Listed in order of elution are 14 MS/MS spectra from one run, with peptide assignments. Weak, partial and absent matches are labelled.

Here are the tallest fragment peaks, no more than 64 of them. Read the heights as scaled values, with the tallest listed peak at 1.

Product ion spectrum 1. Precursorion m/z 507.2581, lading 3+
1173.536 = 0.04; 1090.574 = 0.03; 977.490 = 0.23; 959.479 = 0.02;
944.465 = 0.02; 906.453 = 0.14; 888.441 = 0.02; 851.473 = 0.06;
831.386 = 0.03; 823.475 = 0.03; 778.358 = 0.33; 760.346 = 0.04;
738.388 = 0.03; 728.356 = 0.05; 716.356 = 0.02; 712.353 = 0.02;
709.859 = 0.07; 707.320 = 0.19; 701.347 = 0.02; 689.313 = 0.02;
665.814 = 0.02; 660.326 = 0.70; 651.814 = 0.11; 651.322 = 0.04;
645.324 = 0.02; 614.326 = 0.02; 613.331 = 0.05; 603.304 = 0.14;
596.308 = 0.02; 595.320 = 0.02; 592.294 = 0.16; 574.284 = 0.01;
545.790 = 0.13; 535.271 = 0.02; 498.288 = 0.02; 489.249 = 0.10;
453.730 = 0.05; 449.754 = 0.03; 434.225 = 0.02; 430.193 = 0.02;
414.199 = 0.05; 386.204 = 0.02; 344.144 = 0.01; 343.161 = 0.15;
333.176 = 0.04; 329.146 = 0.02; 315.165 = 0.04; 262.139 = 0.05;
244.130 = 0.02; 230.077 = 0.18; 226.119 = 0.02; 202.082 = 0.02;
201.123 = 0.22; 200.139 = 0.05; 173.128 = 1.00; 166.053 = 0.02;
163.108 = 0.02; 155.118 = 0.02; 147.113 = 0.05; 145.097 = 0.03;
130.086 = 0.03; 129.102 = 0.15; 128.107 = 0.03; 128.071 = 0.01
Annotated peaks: none
Sequences that fit: no peptide assigned
Neutral mass: 1518.752 Da

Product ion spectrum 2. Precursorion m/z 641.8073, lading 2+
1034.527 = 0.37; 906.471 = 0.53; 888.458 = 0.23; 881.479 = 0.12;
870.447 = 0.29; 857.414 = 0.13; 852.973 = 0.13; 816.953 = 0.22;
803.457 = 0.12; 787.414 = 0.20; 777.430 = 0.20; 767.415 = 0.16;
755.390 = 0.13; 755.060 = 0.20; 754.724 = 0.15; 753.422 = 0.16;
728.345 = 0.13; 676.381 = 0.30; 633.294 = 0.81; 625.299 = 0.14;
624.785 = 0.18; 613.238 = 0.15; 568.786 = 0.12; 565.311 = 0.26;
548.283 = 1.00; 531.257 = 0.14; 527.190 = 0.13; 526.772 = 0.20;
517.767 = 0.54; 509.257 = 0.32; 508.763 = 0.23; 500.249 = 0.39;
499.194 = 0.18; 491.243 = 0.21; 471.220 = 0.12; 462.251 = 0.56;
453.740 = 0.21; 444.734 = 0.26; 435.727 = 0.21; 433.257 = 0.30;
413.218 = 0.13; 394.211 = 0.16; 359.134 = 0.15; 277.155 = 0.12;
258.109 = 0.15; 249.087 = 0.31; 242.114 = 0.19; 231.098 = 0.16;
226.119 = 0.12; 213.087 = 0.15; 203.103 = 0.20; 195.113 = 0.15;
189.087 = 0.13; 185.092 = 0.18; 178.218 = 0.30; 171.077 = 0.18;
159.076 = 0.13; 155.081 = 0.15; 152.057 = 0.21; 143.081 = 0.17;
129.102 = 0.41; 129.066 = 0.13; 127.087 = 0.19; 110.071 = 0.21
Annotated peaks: none
Sequences that fit: unidentified
Neutral mass: 1281.600 Da

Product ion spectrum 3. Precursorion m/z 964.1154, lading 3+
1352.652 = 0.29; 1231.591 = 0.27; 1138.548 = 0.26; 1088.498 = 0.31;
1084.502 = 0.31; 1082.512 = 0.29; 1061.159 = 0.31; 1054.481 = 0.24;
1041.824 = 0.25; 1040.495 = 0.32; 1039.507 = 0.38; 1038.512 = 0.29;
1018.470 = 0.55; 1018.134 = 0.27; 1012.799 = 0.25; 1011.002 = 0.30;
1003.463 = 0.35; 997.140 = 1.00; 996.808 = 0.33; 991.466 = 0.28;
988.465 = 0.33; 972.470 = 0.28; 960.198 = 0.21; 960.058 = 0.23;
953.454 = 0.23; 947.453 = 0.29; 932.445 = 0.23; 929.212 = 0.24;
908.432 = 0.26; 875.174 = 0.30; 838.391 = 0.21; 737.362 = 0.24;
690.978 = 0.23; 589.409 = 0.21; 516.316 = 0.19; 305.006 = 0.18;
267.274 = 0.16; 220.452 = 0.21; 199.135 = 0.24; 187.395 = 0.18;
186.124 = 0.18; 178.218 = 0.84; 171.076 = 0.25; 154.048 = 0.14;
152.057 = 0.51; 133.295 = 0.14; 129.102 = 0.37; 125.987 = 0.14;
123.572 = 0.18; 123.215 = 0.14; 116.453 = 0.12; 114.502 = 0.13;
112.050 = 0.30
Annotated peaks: none
Sequences that fit: none found
Neutral mass: 2889.324 Da

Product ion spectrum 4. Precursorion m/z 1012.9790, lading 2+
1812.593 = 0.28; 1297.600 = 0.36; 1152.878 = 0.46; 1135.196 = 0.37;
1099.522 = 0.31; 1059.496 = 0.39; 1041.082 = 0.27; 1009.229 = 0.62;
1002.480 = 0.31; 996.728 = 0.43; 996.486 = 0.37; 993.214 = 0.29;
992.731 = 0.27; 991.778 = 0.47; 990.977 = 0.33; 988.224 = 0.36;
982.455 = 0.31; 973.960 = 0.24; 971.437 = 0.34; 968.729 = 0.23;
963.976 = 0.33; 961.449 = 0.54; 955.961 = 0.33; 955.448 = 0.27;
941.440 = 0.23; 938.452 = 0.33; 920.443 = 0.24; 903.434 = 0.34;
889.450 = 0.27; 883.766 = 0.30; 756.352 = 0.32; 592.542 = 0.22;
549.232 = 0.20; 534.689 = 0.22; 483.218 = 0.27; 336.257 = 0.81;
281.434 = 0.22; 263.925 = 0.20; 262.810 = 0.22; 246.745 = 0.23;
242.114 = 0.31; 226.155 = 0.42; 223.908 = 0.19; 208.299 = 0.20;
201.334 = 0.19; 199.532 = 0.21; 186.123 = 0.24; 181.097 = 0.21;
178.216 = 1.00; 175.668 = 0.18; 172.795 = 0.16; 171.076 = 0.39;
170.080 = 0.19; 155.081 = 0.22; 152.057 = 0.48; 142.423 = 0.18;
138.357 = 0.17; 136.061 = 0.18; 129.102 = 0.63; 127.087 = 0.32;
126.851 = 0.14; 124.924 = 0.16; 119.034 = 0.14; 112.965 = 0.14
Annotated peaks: none
Sequences that fit: no peptide assigned
Neutral mass: 2023.943 Da

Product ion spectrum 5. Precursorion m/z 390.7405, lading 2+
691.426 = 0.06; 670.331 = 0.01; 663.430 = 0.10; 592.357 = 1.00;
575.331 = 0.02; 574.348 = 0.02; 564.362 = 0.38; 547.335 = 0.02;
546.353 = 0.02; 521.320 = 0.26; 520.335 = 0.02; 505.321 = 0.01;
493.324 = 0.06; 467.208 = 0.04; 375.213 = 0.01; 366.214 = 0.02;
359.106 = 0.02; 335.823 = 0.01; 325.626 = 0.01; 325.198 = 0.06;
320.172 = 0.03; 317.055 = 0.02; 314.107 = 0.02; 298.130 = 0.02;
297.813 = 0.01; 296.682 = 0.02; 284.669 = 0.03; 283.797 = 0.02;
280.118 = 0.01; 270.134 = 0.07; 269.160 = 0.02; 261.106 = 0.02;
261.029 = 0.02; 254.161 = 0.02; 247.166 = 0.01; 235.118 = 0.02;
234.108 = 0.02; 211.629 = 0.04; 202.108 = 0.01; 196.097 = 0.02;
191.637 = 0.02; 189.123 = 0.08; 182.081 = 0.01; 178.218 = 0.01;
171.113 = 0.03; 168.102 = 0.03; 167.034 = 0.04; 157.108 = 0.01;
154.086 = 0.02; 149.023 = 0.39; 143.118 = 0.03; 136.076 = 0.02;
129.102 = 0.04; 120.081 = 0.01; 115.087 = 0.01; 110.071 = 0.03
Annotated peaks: y2 189.123, b2 254.161, b3 325.198, b4^2 211.629, b5 521.320, b6 592.357, b6^2 296.682, b7 691.426, y2-H2O 171.113, b6-H2O 574.348, b6-NH3 575.331, a5 493.324, a6 564.362, a7 663.430
Sequences that fit:
#1 RPAPVAVA | fairly high, 90%
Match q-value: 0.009
Protein: Zinc finger RNA-binding protein (ZFR, Q96KR1)
Protein positions: 91-98
Species: Homo sapiens
Neutral mass: 779.466 Da
Residues whose order the peaks leave open: R1-P2

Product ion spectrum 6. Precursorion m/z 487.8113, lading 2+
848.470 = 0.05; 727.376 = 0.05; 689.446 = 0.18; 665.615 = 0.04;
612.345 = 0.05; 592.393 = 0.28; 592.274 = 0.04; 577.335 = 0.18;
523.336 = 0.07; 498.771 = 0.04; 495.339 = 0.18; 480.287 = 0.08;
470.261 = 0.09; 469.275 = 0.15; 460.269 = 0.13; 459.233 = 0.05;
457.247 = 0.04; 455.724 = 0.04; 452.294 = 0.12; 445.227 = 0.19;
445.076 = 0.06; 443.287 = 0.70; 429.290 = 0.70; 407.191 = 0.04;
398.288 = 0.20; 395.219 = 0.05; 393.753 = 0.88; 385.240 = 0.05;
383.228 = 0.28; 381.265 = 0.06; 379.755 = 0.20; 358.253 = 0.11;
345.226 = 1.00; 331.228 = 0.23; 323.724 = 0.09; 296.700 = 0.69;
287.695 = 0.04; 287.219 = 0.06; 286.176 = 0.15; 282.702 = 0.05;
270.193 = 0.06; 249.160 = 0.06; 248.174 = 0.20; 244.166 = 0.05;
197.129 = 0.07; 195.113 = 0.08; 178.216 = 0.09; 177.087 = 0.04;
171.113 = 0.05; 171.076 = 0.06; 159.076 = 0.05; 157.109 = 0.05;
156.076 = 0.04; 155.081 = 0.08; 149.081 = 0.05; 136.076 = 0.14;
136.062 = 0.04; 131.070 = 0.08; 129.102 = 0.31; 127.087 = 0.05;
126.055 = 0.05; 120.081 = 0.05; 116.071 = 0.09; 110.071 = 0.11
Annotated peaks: y3 286.176, y4 383.228, y5 480.287, y6 577.335, b2 270.193, b3 398.288, b4 495.339, b4^2 248.174, b5 592.393, b5^2 296.700, b6 689.446, b6^2 345.226, b7^2 393.753, b8^2 443.287, y2-H2O 171.113, b3-NH3 381.265, b5-H2O^2 287.695, b7-NH3^2 385.240, int PP 195.113, int PV 197.129
Sequences that fit:
#1 RLKPPPPVA | fairly high, 95%
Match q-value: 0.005
Protein: Diacylglycerol kinase zeta (DGKZ, Q13574)
Protein positions: 368-376
Species: Homo sapiens
Neutral mass: 973.608 Da
Residues whose order the peaks leave open: R1-L2

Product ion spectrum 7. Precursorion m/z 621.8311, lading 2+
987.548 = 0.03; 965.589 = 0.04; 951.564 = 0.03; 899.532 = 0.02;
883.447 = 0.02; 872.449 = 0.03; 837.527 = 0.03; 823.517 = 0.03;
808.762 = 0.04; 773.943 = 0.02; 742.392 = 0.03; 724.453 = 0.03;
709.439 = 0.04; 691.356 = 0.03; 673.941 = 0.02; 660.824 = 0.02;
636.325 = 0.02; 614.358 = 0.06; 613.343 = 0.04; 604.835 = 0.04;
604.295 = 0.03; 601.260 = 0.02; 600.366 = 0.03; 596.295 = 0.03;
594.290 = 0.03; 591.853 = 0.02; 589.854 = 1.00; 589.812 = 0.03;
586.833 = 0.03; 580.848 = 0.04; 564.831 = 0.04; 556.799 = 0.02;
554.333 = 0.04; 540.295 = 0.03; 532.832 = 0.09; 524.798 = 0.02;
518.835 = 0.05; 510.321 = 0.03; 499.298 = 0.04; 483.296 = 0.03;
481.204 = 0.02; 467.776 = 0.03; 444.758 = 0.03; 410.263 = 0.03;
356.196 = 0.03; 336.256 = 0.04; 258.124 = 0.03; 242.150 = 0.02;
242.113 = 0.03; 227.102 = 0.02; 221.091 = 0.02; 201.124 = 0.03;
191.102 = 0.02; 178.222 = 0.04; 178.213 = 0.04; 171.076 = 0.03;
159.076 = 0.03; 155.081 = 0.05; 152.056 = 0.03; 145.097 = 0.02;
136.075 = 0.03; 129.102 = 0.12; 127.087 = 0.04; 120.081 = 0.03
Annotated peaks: none
Sequences that fit: no peptide assigned
Neutral mass: 1241.648 Da

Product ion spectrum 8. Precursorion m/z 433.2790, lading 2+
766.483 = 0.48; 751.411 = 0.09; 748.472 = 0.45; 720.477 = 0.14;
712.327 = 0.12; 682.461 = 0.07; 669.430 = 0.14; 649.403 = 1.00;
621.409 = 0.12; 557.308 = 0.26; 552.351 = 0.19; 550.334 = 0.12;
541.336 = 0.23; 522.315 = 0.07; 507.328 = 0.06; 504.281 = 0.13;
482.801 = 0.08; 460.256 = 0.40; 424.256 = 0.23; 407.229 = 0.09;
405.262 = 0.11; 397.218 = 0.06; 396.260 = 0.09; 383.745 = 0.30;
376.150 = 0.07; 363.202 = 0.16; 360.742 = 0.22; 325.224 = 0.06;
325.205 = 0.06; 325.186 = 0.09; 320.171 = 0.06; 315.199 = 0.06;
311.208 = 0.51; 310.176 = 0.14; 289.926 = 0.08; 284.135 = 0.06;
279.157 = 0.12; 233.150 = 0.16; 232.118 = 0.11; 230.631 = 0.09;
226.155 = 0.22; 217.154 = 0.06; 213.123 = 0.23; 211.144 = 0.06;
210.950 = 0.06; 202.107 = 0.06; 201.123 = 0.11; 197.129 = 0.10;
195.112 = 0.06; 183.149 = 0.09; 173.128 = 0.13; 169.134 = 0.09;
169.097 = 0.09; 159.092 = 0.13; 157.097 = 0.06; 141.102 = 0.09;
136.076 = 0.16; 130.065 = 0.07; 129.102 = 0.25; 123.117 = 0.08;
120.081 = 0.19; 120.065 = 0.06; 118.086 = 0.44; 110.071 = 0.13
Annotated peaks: y1 118.086, y2 217.154, y6 541.336, y7 669.430, y8 766.483, y8^2 383.745, b2 197.129, b3 325.224, b7 649.403, b7^2 325.205, b8 748.472, a2 169.134, a7 621.409, a8 720.477, int PIGG 325.186, int KPIG 396.260, int PIGGV 424.256, int PKPIGG 550.334
Sequences that fit:
#1 VPKPIGGVV | fairly high, 85%
#2 other | very low, 15%
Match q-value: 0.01
Protein: Cleavage and polyadenylation specificity factor subunit 1 (CPSF1, Q10570)
Protein positions: 271-279
Species: Homo sapiens
Neutral mass: 864.543 Da
Residues whose order the peaks leave open: P4-G7

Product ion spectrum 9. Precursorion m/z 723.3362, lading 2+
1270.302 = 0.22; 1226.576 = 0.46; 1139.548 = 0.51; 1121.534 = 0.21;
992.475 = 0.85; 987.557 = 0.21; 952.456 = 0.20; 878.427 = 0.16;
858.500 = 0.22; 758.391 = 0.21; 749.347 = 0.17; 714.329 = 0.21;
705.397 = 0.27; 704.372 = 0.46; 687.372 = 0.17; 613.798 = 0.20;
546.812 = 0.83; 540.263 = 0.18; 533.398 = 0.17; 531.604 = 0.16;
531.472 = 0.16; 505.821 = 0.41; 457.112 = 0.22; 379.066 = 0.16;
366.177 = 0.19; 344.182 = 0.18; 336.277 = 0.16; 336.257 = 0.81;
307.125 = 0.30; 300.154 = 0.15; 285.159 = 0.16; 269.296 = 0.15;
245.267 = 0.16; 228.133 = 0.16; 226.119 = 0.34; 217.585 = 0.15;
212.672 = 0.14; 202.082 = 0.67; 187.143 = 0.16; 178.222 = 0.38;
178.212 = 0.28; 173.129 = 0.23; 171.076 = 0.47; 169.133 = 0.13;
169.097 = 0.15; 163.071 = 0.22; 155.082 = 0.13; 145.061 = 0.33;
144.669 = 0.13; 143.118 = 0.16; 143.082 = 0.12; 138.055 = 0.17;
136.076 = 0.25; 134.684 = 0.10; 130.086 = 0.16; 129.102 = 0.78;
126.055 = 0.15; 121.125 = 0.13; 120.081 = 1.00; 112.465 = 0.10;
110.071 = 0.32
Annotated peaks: y2 163.071, y4 307.125, b8 704.372, b10 878.427, b12 992.475, b13 1139.548, b14 1226.576, b14^2 613.798, y2-H2O 145.061, y3-H2O 202.082, b2-NH3 169.097, b13-H2O 1121.534, precursor-H2O^2 714.329, int LGG 228.133, imm. F 120.081
Sequences that fit:
#1 KGSLGGGFSSGGFSGGS | fairly high, 90%
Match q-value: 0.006
Protein: Keratin, type I cytoskeletal 10 (KRT10, P13645)
Protein positions: 40-56
Species: Homo sapiens
Neutral mass: 1444.658 Da
Residues whose order the peaks leave open: K1-F8, G16-S17

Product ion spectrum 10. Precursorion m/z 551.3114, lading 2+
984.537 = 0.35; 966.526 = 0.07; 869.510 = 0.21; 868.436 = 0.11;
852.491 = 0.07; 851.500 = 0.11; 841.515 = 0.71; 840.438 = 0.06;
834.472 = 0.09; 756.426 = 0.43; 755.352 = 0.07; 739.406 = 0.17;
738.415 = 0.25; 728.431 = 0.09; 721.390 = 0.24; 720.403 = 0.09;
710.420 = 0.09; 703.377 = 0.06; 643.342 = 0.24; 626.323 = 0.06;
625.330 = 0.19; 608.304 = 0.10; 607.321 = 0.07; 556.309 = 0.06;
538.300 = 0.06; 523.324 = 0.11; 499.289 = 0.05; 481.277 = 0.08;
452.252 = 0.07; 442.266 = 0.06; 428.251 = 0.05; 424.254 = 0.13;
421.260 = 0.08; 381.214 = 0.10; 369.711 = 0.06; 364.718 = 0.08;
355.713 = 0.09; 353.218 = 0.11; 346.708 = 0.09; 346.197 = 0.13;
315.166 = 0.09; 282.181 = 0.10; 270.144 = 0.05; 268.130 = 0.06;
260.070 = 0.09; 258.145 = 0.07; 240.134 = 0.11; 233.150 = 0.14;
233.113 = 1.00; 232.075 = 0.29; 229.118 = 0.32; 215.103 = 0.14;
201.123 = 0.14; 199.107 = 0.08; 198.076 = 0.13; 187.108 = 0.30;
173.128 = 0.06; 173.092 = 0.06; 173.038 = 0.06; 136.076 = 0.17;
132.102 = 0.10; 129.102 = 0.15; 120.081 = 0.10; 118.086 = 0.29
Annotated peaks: y1 118.086, y2 233.113, y3 346.197, b2 258.145, b4 442.266, b5 556.309, b6 643.342, b7 756.426, b8 869.510, b9 984.537, y2-H2O 215.103, b2-H2O 240.134, b4-H2O 424.254, b5-H2O 538.300, b5-NH3^2 270.144, b6-H2O 625.330, b7-H2O 738.415, b7-NH3 739.406, b7-H2O^2 369.711, b8-H2O 851.500, b8-NH3 852.491, b9-H2O 966.526, a7 728.431, a8 841.515, int SI-CO 173.128, int SI 201.123, int ID 229.118, int LNS 315.166, int LNSI 428.251
Sequences that fit:
#1 EKALNSIIDV | high, 98%
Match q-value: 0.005
Protein: Protein S100-A8 (S100A8, P05109)
Protein positions: 6-15
Species: Homo sapiens
Neutral mass: 1100.608 Da
Residues whose order the peaks leave open: E1-K2, A3-L4

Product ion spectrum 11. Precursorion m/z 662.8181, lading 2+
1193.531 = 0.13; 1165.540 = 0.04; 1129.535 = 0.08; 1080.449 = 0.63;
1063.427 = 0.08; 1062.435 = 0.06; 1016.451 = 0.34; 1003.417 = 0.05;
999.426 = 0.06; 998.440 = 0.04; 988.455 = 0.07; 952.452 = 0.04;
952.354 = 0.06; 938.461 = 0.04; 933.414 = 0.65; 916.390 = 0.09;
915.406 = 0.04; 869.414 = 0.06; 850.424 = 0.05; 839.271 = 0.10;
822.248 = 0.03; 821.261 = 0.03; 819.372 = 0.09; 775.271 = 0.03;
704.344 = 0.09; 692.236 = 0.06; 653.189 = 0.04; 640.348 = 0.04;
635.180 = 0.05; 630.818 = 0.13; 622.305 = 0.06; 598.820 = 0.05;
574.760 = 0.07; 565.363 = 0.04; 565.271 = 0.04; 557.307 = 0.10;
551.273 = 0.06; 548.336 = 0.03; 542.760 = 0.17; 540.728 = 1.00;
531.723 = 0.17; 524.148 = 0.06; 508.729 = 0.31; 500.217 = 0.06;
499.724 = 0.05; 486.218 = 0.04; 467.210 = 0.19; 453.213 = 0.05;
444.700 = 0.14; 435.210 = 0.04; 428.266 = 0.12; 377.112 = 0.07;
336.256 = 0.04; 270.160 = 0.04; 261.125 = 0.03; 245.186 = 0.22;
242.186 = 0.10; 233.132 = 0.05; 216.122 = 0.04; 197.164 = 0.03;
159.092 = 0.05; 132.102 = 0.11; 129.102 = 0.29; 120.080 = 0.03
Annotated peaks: none
Sequences that fit: unidentified
Neutral mass: 1323.622 Da

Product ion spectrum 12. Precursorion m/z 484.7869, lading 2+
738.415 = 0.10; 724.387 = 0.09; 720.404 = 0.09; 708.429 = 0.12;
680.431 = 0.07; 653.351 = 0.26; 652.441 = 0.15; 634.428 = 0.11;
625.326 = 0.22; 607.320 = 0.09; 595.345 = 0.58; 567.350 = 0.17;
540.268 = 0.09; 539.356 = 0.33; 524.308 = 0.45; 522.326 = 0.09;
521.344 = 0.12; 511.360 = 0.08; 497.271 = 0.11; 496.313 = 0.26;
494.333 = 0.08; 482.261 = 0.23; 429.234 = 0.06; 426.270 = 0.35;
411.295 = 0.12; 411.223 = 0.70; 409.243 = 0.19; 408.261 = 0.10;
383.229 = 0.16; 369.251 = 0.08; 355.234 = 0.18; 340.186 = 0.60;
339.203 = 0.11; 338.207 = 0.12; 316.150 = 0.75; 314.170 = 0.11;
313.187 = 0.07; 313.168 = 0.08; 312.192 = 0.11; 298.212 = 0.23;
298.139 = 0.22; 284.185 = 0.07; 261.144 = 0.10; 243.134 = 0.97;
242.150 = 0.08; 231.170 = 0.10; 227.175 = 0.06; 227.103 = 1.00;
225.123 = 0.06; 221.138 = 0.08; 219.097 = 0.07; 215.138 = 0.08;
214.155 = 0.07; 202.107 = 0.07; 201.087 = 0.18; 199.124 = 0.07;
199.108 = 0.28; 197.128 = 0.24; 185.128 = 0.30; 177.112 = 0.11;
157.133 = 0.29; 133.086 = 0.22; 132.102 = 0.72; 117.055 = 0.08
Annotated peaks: y1 132.102, y2 261.144, b2 185.128, b4 411.223, b5 524.308, b6 595.345, b7 708.429, y2-H2O 243.134, a2 157.133, a4 383.229, a5 496.313, a6 567.350, a7 680.431, int APE 298.139, int IAL 298.212, int EIA 314.170, int PEI 340.186, int PEIALE 653.351
Sequences that fit:
#1 IAPEIALEL | medium, 70%
#2 LAPELALEI | very low, 20%
I/L variants: identical fragment masses.
Neutral mass: 967.559 Da

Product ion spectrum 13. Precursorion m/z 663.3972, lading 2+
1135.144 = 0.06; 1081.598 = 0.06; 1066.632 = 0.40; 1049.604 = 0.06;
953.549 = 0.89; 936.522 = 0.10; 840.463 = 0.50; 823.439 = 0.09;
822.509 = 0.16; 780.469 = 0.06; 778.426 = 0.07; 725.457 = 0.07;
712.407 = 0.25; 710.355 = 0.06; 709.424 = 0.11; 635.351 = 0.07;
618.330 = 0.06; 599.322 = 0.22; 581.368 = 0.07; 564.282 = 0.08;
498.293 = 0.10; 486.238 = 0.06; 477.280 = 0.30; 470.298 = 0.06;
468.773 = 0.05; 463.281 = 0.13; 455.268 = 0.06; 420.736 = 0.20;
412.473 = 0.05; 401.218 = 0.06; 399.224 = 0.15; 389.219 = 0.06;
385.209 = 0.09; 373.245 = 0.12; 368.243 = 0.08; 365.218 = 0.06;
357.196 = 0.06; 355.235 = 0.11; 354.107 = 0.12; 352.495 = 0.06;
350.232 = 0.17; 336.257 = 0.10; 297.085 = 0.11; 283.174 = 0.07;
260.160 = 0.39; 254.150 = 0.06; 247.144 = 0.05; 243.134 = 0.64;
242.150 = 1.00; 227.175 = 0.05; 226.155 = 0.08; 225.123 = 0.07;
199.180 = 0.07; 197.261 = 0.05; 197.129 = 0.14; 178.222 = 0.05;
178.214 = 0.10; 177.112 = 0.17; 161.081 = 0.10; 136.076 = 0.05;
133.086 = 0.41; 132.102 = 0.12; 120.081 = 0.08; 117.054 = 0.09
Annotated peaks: y1 132.102, y2 260.160, y3 373.245, b3 357.196, b4 486.238, b5 599.322, b6 712.407, b7 840.463, b7^2 420.736, b8 953.549, b8^2 477.280, b9 1066.632, y2-H2O 242.150, y2-NH3 243.134, y3-H2O 355.235, b7-NH3 823.439, b8-NH3 936.522, b9-NH3 1049.604, int IL-CO 199.180, int PK 226.155, int IL 227.175, int PKEIL 581.368, int PKEILQ 709.424
Sequences that fit:
#1 MPKEILQIIQL | high, 99%
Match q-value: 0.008
Protein: Xyloside xylosyltransferase 1 (XXYLT1, Q8NBI6)
Protein positions: 215-225
Species: Homo sapiens
Neutral mass: 1324.780 Da
Residues whose order the peaks leave open: M1-K3

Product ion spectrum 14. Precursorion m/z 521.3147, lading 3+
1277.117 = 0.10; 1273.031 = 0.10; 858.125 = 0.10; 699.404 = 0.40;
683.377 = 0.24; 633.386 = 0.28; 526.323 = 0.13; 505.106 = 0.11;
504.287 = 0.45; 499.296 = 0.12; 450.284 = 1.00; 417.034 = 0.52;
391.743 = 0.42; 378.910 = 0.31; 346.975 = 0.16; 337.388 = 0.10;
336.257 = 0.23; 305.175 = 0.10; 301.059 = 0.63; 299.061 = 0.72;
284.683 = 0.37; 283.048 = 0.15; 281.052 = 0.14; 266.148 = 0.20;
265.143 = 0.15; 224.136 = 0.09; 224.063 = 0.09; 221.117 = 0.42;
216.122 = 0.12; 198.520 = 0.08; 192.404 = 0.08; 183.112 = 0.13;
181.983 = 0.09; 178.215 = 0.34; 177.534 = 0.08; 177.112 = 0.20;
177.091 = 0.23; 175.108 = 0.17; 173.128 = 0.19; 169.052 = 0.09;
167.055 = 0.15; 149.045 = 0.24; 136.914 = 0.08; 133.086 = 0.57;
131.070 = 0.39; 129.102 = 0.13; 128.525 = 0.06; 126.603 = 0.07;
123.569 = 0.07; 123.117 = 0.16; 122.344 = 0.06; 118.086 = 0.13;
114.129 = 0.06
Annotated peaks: none
Sequences that fit: no confident match
Neutral mass: 1560.922 Da

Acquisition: Sample origin: Homo sapiens. Sample details: extract: HLA-I bound peptides (immunoprecipitation). Data were acquired on peptides that had not been treated with a protease. Note that the data were acquired on Orbitrap Fusion Lumos with HCD fragmentation.